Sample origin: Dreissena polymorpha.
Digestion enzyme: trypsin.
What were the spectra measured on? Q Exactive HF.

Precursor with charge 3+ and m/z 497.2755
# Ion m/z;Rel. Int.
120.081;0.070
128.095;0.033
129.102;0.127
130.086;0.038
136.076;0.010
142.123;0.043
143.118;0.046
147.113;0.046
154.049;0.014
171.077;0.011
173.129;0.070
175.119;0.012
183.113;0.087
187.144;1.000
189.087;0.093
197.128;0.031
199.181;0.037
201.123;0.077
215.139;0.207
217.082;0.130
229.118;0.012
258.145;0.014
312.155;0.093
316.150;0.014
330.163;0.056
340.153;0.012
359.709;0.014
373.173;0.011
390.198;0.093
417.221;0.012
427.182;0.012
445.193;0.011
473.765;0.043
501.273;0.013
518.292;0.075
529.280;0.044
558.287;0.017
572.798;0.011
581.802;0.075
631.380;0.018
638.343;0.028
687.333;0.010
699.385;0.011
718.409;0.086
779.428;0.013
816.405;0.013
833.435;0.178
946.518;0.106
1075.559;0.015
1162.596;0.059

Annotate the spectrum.
* 147.113 = y1
* 390.198 = y3
* 518.292 = y4
* 631.380 = y5
* 718.409 = y6
* 359.709 = y6++
* 833.435 = y7
* 417.221 = y7++
* 946.518 = y8
* 473.765 = y8++
* 1075.559 = y9
* 1162.596 = y10
* 581.802 = y10++
* 638.343 = y11++
* 215.139 = b2
* 129.102 = y1-H2O
* 130.086 = y1-NH3
* 258.145 = y2-H2O
* 373.173 = y3-NH3
* 816.405 = y7-NH3
* 529.280 = y9-H2O++
* 572.798 = y10-H2O++
* 197.128 = b2-H2O
* 187.144 = a2
* 173.129 = int. LS-CO
* 183.113 = int. LS-H2O
* 189.087 = int. SE-CO
* 201.123 = int. LS
* 217.082 = int. SE
* 229.118 = int. ID
* 312.155 = int. LSE-H2O
* 316.150 = int. IDS
* 330.163 = int. LSE
* 445.193 = int. SEID

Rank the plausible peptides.
TLLSEIDSIKNEK, 99%

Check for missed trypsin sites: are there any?
1 in total, after K10.

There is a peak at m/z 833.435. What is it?
That peak, m/z 833.435, is y7: the last 7 residues (DSIKNEK), charge 1+.

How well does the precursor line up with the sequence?
Theoretical m/z 497.2751; mass error +0.8 ppm.